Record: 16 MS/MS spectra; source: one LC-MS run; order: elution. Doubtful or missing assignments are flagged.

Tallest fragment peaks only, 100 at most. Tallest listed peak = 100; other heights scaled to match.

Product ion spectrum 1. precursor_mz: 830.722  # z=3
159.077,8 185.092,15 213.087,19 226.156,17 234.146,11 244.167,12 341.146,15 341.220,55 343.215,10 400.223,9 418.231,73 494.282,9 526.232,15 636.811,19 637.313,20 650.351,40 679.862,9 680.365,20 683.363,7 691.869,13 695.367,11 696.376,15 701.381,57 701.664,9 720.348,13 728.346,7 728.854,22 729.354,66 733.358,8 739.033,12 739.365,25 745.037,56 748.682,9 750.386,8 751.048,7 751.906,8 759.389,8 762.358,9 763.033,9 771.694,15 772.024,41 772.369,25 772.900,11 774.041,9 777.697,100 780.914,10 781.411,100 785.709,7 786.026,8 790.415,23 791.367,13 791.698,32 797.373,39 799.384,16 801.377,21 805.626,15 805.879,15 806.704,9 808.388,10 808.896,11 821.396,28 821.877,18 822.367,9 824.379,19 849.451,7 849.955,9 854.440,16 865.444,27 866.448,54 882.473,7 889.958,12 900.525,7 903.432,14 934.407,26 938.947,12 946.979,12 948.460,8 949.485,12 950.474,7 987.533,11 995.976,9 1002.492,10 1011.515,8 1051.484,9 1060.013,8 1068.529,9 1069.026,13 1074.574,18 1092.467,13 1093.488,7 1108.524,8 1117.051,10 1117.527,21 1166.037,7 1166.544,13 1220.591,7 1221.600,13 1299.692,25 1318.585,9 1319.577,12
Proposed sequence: ASPDQNASTHT[Phospho]PQSSAKPSVPSSK isolated at M+1
How sure: favoured, 80%
Also possible: ASPDQNAS[Phospho]THTPQSSAKPSVPSSK isolated at M+1 [outside chance, 10%]; ASPDQNAST[Phospho]HTPQSSAKPSVPSSK isolated at M+1 [outside chance, 5%]
Positional isomers that this scan does not fully resolve.
Species: Mus musculus | Precursor neutral mass: 2489.144 Da (M+1 peak)
Annotated peaks for the first candidate: 159.077 b2 | 234.146 y2 | 341.146 internal PDQ | 400.223 y4-18 | 418.231 y4 | 494.282 y10^2+ | 650.351 y13^2+ | 683.363 y7-18 | 691.869 y14-98^2+ | 701.381 y7 | 777.697 y22^3+ | 806.704 y23^3+ | 824.379 p-18^3+ | 854.440 y17-98^2+ | 889.958 y18-98^2+ | 900.525 y9 | 903.432 y17^2+ | 934.407 b18-18^2+ | 938.947 y18^2+ | 946.979 y19-98^2+ | 987.533 y10 | 995.976 y19^2+ | 1051.484 y20-17^2+ | 1060.013 y20^2+ | 1068.529 y21-98^2+ | 1069.026 y21-98^2+ iso1 | 1074.574 y11 | 1092.467 b11-98 | 1108.524 y21-18^2+ | 1117.051 y22-98^2+ | 1117.527 y21^2+ | 1166.037 y22^2+ | 1166.544 y22^2+ iso1 | 1299.692 y13

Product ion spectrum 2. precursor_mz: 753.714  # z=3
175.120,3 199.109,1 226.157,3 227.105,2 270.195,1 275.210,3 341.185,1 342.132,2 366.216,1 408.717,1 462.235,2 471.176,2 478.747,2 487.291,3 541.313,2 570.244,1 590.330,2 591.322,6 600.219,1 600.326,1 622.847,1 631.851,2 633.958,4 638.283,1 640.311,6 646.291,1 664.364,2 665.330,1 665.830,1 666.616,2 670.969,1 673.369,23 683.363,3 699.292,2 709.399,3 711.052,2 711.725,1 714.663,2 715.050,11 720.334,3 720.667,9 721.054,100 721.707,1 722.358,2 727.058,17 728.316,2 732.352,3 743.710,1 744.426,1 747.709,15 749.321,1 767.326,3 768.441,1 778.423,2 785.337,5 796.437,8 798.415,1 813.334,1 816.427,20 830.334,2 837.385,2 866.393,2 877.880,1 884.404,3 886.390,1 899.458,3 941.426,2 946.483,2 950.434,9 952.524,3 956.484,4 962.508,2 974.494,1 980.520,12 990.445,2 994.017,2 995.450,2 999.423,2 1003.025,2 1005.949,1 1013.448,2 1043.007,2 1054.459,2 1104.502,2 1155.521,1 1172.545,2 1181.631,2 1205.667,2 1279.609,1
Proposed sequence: none found
Precursor neutral mass: 2258.120 Da

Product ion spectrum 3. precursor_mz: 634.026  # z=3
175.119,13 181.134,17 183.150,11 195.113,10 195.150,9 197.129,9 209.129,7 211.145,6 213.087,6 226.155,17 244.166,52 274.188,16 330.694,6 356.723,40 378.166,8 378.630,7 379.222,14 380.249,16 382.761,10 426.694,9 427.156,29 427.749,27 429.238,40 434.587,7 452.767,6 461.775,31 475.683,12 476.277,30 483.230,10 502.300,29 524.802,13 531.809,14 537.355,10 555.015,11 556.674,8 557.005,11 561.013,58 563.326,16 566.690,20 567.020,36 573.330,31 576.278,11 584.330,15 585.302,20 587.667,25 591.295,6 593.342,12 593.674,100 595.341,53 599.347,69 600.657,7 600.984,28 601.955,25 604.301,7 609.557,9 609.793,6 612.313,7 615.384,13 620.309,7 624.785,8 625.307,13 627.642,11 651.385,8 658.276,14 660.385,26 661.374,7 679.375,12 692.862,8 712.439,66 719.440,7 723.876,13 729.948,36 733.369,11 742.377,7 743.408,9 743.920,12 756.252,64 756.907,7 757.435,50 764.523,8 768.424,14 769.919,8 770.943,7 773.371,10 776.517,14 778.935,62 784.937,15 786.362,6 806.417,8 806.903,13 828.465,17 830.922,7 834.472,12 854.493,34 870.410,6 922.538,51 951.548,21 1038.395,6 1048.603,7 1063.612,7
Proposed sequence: RRSPSPAPPPPPPPPPPR isolated at M+3
How sure: secure, 99%
Calculated mass: 1896.0482 Da | Bond coverage: 9 of 17 | Species: Mus musculus | Precursor neutral mass: 1899.056 Da (M+3 peak)
Annotated peaks: 175.119 y1 | 330.694 y6^2+ | 379.222 y7^2+ | 427.749 y8^2+ | 476.277 y9^2+ | 524.802 y10^2+ | 563.326 y5 | 573.330 y11^2+ | 584.330 b5 | 660.385 y6 | 757.435 y7 | 854.493 y8 | 951.548 y9 | 1048.603 y10

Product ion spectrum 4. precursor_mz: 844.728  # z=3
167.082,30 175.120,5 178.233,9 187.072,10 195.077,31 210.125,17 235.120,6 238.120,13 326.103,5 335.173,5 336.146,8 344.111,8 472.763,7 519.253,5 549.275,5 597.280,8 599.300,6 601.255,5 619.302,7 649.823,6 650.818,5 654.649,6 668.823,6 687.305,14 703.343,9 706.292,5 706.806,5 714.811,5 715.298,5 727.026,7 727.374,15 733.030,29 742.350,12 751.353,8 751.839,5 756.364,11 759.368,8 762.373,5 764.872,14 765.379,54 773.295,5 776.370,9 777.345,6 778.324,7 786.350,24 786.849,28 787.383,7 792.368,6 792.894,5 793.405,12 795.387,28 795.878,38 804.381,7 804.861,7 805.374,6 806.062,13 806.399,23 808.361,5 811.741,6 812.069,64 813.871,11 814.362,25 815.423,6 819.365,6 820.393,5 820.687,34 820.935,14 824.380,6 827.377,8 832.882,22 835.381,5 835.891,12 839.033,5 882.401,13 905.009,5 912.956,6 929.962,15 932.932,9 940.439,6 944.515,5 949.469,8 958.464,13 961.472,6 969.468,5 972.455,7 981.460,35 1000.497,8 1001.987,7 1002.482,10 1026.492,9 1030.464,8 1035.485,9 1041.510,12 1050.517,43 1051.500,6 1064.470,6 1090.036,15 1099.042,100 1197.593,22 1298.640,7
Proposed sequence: AS[Phospho]PPPSGPPSAAHTPFHQSPVEEK
How sure: probable, 90%
Calculated mass: 2531.1482 Da | Bond coverage: 8 of 23 | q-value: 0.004 | Species: Mus musculus | Precursor neutral mass: 2531.162 Da
Annotated peaks: 238.120 b3-98 | 335.173 b4-98 | 519.253 b6-98 | 597.280 internal PFHQS | 599.300 y10^2+ | 619.302 b14-98^2+ | 649.823 y11^2+ | 733.030 y21^3+ | 765.379 y22^3+ | 812.069 p-98^3+ | 929.962 y17^2+ | 949.469 y18-18^2+ | 958.464 y18^2+ | 1001.987 y19^2+ | 1002.482 y19^2+ iso1 | 1041.510 y20-18^2+ | 1050.517 y20^2+ | 1090.036 y21-18^2+ | 1099.042 y21^2+ | 1197.593 y10 | 1298.640 y11

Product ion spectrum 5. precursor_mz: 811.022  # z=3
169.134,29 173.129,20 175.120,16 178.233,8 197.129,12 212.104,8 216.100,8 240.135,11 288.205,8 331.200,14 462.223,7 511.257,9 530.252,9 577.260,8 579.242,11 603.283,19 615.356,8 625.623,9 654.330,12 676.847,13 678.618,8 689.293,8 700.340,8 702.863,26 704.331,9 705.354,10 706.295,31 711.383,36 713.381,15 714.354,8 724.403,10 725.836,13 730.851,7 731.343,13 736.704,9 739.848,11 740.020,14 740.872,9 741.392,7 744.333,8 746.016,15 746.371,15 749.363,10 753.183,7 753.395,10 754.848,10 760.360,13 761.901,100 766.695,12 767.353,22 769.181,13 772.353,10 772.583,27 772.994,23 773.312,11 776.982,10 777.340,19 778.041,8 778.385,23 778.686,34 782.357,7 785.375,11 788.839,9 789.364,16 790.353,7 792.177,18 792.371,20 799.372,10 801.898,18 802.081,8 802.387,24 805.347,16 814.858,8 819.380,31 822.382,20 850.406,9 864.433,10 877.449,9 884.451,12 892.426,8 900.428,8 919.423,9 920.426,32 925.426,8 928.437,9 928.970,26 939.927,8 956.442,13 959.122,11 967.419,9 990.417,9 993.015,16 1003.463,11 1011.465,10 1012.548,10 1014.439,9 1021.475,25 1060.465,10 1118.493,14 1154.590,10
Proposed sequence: PVDGIKESS[Phospho]DSTNTTIEDEDAK
How sure: outside chance, 35%
Also possible: PVDGIKES[Phospho]SDSTNTTIEDEDAK [outside chance, 35%]; PVDGIKESSDS[Phospho]TNTTIEDEDAK [outside chance, 15%]; another sequence or form [outside chance, 15%]
Positional isomers that this scan does not fully resolve.
Species: Mus musculus | Precursor neutral mass: 2430.044 Da
Annotated peaks for the first candidate: 169.134 a2 | 197.129 b2 | 462.223 y4 | 706.295 y6 | 805.347 p-17^3+ | 819.380 y7 | 920.426 y8 | 1003.463 y9-18 | 1011.465 y19-98^2+ | 1021.475 y9 | 1060.465 y19^2+ | 1118.493 y10-17

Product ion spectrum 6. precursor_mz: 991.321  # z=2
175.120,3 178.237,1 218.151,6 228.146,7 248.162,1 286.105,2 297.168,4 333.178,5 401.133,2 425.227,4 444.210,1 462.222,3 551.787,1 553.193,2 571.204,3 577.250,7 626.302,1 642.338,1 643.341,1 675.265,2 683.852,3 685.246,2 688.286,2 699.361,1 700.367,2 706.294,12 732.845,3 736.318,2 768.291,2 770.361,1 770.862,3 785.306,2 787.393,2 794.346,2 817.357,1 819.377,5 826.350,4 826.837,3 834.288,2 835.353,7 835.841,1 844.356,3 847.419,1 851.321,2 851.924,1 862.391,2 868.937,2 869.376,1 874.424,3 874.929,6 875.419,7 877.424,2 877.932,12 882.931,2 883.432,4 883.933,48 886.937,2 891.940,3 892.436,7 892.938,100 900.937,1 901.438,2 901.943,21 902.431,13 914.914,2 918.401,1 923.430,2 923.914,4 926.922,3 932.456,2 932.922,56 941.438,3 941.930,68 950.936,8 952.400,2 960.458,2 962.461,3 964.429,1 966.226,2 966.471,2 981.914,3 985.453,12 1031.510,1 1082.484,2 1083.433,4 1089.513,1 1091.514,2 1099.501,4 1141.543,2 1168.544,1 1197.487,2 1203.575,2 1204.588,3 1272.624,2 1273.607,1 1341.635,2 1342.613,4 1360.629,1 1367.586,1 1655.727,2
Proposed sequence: ESS[Phospho]DSTNT[Phospho]T[Phospho]IEDEDAK
How sure: outside chance, 20%
Also possible: ESS[Phospho]DS[Phospho]TNTT[Phospho]IEDEDAK [outside chance, 15%]; ESSDS[Phospho]TNT[Phospho]T[Phospho]IEDEDAK [outside chance, 15%]; ES[Phospho]SDSTNT[Phospho]T[Phospho]IEDEDAK [outside chance, 5%]; another sequence or form [uncertain, 45%]
Positional isomers that this scan does not fully resolve.
Precursor neutral mass: 1980.627 Da
Annotated peaks for the first candidate: 218.151 y2 | 286.105 b3-98 | 333.178 y3 | 401.133 b4-98 | 444.210 y4-18 | 462.222 y4 | 577.250 y5 | 688.286 y6-18 | 706.294 y6 | 819.377 y7 | 834.288 y14-98^2+ | 1083.433 y9-98

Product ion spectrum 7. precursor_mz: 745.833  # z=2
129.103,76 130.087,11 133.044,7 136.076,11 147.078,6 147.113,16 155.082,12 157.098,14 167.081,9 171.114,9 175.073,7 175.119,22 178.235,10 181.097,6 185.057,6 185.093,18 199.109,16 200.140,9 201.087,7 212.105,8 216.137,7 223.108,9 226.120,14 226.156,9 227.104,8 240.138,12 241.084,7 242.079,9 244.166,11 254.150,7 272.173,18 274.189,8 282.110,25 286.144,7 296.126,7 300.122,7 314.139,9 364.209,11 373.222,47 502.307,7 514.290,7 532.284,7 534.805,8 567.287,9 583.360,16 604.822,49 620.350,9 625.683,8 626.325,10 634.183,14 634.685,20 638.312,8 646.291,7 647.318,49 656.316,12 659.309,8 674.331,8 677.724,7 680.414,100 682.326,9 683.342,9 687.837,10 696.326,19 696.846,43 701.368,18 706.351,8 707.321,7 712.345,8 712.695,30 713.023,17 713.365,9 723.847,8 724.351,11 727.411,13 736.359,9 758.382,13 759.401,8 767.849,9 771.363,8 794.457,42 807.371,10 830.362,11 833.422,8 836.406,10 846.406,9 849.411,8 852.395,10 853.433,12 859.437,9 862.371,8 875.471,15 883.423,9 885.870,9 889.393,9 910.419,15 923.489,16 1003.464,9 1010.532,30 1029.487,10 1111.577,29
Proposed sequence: S[Phospho]DPTSENPPLPTR
How sure: secure, 99%
Calculated mass: 1489.6450 Da | Bond coverage: 8 of 12 | Species: Mus musculus | Precursor neutral mass: 1489.651 Da
Annotated peaks: 175.119 y1 | 185.057 b2-98 | 282.110 b3-98 | 286.144 internal PTS | 296.126 internal DPT-18 | 314.139 internal DPT | 373.222 y3 | 583.360 y5 | 604.822 y11^2+ | 680.414 y6 | 696.846 p-98^2+ | 794.457 y7 | 1010.532 y9 | 1111.577 y10

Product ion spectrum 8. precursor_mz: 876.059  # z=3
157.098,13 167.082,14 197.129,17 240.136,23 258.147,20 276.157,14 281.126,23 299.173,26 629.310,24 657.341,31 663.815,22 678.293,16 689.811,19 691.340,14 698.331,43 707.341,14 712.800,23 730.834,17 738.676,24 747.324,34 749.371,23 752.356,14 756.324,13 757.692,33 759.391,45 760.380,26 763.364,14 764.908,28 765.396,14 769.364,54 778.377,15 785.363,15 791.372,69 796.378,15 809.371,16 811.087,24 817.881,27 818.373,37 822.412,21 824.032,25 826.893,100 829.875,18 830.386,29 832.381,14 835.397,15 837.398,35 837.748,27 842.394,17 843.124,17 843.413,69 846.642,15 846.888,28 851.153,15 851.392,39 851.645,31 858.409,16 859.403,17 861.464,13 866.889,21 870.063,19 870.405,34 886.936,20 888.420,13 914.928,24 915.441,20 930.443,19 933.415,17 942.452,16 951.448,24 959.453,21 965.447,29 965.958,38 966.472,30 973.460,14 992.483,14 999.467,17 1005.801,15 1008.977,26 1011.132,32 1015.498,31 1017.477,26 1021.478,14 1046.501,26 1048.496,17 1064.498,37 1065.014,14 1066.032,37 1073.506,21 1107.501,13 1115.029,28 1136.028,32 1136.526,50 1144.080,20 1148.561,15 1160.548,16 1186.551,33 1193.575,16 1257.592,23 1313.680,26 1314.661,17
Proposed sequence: GVTGS[Phospho]QDEEDSKPKAEEDEILNR
How sure: probable, 95%
Calculated mass: 2625.1443 Da | Bond coverage: 10 of 22 | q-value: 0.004 | Species: Mus musculus | Precursor neutral mass: 2625.155 Da
Annotated peaks: 157.098 b2 | 240.136 b3-18 | 258.147 b3 | 657.341 y11^2+ | 756.324 b8-98 | 759.391 y6 | 764.908 y13^2+ | 822.412 y14^2+ | 824.032 y21^3+ | 870.063 p-18^3+ | 870.405 p-18^3+ iso1 | 886.936 y15^2+ | 942.452 y16-18^2+ | 951.448 y16^2+ | 999.467 y8-18 | 1008.977 y17^2+ | 1017.477 y8 | 1064.498 y18-17^2+ | 1107.501 y19-98^2+ | 1136.028 y20-98^2+ | 1136.526 y20-98^2+ iso1 | 1186.551 y21-98^2+ | 1313.680 y11

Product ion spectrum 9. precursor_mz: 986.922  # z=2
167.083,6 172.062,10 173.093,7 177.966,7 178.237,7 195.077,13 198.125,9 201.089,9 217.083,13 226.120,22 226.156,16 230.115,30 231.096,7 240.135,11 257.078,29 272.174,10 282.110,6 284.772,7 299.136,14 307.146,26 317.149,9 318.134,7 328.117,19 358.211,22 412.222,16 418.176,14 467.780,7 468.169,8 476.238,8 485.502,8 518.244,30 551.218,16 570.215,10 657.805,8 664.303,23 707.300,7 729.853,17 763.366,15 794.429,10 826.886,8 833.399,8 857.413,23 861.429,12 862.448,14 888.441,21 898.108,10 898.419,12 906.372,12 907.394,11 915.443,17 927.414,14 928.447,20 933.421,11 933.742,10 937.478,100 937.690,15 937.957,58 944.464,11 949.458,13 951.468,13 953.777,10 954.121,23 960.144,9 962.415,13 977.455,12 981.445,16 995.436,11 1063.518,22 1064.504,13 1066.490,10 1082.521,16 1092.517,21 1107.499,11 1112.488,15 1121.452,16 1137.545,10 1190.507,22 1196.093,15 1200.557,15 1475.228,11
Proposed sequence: QC[Carbamidomethyl]VY[Phospho]AAHNSVVIDEC[Carbamidomethyl]K
How sure: probable, 85%
Also possible: another sequence or form [outside chance, 15%]
Calculated mass: 1971.8220 Da | Bond coverage: 8 of 15 | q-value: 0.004 | Precursor neutral mass: 1971.829 Da
Annotated peaks: 307.146 y2 | 418.176 y3-18 | 551.218 y4 | 664.303 y5 | 763.366 y6 | 862.448 y7 | 937.957 p-98^2+ | 949.458 y8 | 1063.518 y9 | 1200.557 y10

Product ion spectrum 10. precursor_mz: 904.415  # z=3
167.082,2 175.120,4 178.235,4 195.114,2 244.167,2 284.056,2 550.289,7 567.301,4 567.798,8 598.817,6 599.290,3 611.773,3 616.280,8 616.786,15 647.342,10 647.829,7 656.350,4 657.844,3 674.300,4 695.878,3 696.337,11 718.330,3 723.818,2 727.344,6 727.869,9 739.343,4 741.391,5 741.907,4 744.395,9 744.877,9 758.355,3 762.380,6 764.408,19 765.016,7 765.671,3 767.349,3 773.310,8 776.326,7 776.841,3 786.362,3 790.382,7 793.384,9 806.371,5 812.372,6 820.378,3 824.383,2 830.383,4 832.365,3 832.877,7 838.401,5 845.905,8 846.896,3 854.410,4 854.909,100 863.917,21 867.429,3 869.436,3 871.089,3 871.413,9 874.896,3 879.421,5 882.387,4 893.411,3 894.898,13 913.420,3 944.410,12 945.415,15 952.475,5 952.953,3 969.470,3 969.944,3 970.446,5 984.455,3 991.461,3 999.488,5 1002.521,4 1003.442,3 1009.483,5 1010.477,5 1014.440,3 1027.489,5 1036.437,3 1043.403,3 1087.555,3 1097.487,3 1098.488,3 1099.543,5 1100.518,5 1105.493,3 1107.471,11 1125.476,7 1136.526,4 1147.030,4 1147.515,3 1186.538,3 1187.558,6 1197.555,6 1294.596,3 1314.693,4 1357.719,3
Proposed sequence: ARSS[Phospho]YGAPPSAPPPPPPPPPQGGS[Phospho]QR isolated at M+1
How sure: outside chance, 35%
Also possible: ARS[Phospho]SYGAPPSAPPPPPPPPPQGGS[Phospho]QR isolated at M+1 [outside chance, 30%]; ARSSY[Phospho]GAPPSAPPPPPPPPPQGGS[Phospho]QR isolated at M+1 [outside chance, 25%]
Positional isomers that this scan does not fully resolve.
Species: Mus musculus | Precursor neutral mass: 2710.223 Da (M+1 peak)
Annotated peaks for the first candidate: 175.120 y1 | 550.289 y11-98^2+ | 598.817 y12-98^2+ | 599.290 y11^2+ | 611.773 b12^2+ | 647.342 y13-98^2+ | 695.878 y14-98^2+ | 696.337 y13^2+ | 744.395 y15-98^2+ | 773.310 b7 | 793.384 y15^2+ | 820.378 y16-17^2+ | 845.905 b17-17^2+ | 854.410 b17^2+ | 854.909 b17^2+ iso1 | 863.917 y17-17^2+ | 869.436 b9-98 | 871.413 p-98^3+ | 969.470 y19^2+ | 991.461 b20-17^2+ | 1002.521 y10-98 | 1003.442 y9 | 1027.489 b11-98 | 1036.437 b10-18 | 1097.487 a11 | 1098.488 a11 iso1 | 1099.543 y11-98 | 1100.518 y10 | 1107.471 b11-18 | 1125.476 b11 | 1197.555 y11 | 1294.596 y12

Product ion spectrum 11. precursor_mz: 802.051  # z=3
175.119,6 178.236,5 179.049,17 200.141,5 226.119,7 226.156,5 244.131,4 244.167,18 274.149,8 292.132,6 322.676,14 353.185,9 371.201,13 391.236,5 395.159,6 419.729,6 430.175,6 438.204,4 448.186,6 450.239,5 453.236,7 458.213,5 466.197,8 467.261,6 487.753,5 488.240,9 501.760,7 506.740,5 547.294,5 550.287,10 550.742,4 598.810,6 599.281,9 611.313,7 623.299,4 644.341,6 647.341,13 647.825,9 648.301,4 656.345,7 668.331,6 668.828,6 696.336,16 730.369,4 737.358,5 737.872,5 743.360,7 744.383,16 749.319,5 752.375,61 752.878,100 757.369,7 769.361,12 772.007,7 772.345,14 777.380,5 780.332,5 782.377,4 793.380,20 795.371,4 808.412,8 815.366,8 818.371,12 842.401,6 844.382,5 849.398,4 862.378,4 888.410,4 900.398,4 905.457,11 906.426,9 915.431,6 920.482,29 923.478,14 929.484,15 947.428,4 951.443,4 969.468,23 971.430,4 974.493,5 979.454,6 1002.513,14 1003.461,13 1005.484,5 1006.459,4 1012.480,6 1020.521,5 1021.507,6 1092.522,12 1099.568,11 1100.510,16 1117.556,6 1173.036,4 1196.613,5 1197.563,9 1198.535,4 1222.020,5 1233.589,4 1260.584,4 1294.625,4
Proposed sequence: SSYGAPPSAPPPPPPPPPQGGS[Phospho]QR isolated at M+1
How sure: probable, 90%
Calculated mass: 2402.1056 Da | Bond coverage: 10 of 23 | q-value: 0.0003 | Species: Mus musculus | Precursor neutral mass: 2403.131 Da (M+1 peak)
Annotated peaks: 175.119 y1 | 226.119 internal GAP | 292.132 internal YGA | 353.185 internal APPS | 395.159 b4 | 438.204 a5 | 448.186 b5-18 | 450.239 internal PPSAP | 453.236 y9-98^2+ | 466.197 b5 | 501.760 y10-98^2+ | 547.294 internal PPSAPP | 550.287 y11-98^2+ | 550.742 y10^2+ | 598.810 y12-98^2+ | 599.281 y11^2+ | 647.341 y13-98^2+ | 696.336 y13^2+ | 744.383 y15-98^2+ | 793.380 y15^2+ | 808.412 y8-98 | 818.371 b9 | 905.457 y9-98 | 915.431 b10 | 920.482 y19-98^2+ | 969.468 y19^2+ | 1002.513 y10-98 | 1003.461 y9 | 1012.480 b11 | 1099.568 y11-98 | 1100.510 y10 | 1196.613 y12-98 | 1197.563 y11 | 1294.625 y12

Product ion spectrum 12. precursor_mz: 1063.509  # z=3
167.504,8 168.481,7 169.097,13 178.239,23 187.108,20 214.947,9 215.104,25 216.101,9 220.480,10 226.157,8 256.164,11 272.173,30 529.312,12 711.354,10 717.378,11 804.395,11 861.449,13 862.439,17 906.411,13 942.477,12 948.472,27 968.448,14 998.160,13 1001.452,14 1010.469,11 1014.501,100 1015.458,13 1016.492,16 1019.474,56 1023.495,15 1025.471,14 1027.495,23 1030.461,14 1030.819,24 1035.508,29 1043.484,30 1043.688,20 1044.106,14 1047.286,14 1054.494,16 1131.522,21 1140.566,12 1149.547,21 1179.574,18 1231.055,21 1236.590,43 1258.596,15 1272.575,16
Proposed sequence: DVVGS[Phospho]GTELQREGSIETLSNSSGSTSGSIPR isolated at M+1
How sure: outside chance, 35%
Also possible: DVVGSGTELQREGS[Phospho]IETLSNSSGSTSGSIPR isolated at M+1 [outside chance, 30%]; DVVGSGT[Phospho]ELQREGSIETLSNSSGSTSGSIPR isolated at M+1 [outside chance, 15%]; DVVGSGTELQREGSIET[Phospho]LSNSSGSTSGSIPR isolated at M+1 [outside chance, 5%]
Positional isomers that this scan does not fully resolve.
Species: Mus musculus | Precursor neutral mass: 3187.505 Da (M+1 peak)
Annotated peaks for the first candidate: 187.108 a2 | 215.104 b2 | 272.173 y2 | 529.312 y5 | 861.449 y9 | 948.472 y10 | 1035.508 y11 | 1149.547 y12 | 1236.590 y13

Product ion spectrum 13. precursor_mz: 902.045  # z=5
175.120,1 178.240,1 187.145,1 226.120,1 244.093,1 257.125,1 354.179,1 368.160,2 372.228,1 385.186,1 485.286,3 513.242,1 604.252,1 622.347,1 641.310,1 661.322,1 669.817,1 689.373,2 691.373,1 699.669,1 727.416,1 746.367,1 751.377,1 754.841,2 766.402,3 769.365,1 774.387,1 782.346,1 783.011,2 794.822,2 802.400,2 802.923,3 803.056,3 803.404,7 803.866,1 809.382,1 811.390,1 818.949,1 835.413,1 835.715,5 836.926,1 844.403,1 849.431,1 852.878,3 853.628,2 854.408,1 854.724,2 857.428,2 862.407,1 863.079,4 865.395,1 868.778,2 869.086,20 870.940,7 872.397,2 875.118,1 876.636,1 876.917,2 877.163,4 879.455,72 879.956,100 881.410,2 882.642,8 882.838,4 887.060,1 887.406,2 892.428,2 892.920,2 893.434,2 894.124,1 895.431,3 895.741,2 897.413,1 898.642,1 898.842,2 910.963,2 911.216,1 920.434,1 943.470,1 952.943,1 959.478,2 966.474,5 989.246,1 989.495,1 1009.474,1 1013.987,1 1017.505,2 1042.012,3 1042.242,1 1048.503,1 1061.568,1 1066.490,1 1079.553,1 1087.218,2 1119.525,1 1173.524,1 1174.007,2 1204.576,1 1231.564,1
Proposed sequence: no peptide assigned
Precursor neutral mass: 4505.189 Da

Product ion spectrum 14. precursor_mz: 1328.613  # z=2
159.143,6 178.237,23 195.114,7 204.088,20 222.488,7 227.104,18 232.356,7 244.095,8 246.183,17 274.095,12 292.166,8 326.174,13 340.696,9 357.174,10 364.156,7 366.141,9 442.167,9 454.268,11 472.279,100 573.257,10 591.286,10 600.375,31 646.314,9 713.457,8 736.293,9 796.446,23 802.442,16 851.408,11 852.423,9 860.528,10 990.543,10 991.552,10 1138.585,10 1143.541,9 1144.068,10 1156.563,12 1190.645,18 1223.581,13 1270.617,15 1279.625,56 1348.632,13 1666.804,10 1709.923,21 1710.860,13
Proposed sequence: IDQSEFEGFS[Phospho]FVNSEFLKPEVK
How sure: uncertain, 45%
Also possible: IDQSEFEGFSFVNS[Phospho]EFLKPEVK [uncertain, 45%]
Positional isomers that this scan does not fully resolve.
Species: Mus musculus | Precursor neutral mass: 2655.211 Da
Annotated peaks for the first candidate: 227.104 internal PE | 244.095 internal DQ | 246.183 y2 | 326.174 internal PEV | 357.174 b3 | 454.268 y4-18 | 472.279 y4 | 573.257 b5 | 600.375 y5 | 713.457 y6 | 860.528 y7 | 1190.645 y10 | 1279.625 p-98^2+

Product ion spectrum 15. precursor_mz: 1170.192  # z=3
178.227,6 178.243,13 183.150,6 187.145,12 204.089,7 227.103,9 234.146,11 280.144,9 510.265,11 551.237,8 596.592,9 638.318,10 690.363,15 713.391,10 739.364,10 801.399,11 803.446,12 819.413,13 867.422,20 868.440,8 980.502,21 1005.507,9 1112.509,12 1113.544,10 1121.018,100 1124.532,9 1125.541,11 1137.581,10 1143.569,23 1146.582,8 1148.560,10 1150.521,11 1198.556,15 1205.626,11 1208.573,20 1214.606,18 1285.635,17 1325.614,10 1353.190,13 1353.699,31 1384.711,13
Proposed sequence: SPLTIC[Carbamidomethyl]FPEYPGS[Phospho]NTYEDAAAYIQTQFESK isolated at M+1
How sure: outside chance, 35%
Also possible: SPLTIC[Carbamidomethyl]FPEYPGSNT[Phospho]YEDAAAYIQTQFESK isolated at M+1 [outside chance, 25%]; SPLTIC[Carbamidomethyl]FPEYPGSNTY[Phospho]EDAAAYIQTQFESK isolated at M+1 [outside chance, 20%]; S[Phospho]PLTIC[Carbamidomethyl]FPEYPGSNTYEDAAAYIQTQFESK isolated at M+1 [outside chance, 5%]; another sequence or form [outside chance, 15%]
Positional isomers that this scan does not fully resolve.
Species: Mus musculus | Precursor neutral mass: 3507.554 Da (M+1 peak)
Annotated peaks for the first candidate: 234.146 y2 | 510.265 y4 | 638.318 y5 | 739.364 y6 | 801.399 b7-18 | 819.413 b7 | 867.422 y7 | 980.502 y8 | 1125.541 y9-18 | 1143.569 y9 | 1208.573 b10 | 1214.606 y10 | 1285.635 y11

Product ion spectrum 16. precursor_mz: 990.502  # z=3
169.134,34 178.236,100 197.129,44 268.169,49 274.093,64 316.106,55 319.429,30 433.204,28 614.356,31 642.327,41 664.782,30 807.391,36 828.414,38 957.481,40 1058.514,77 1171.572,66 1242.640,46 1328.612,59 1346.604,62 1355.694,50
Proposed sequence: GPS[Phospho]PVSLGNQDTLPVAIALTESVNAYFK isolated at M+1
How sure: uncertain, 55%
Also possible: GPSPVS[Phospho]LGNQDTLPVAIALTESVNAYFK isolated at M+1 [outside chance, 20%]; GPSPVSLGNQDT[Phospho]LPVAIALTESVNAYFK isolated at M+1 [outside chance, 10%]
Positional isomers that this scan does not fully resolve.
Species: Mus musculus | Precursor neutral mass: 2968.484 Da (M+1 peak)
Annotated peaks for the first candidate: 169.134 internal PV-28 | 197.129 internal PV | 642.327 y5 | 828.414 y7 | 957.481 y8 | 1058.514 y9 | 1242.640 y11 | 1328.612 b13-18 | 1346.604 b13 | 1355.694 y12

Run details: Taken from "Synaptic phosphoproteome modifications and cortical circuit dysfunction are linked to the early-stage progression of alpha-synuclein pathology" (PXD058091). Species of origin: Mus musculus. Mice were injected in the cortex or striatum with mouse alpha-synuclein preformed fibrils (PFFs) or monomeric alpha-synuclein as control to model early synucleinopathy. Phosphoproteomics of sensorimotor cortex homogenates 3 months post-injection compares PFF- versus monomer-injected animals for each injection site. Protease: trypsin. Acquisition: HCD on Orbitrap Fusion Lumos.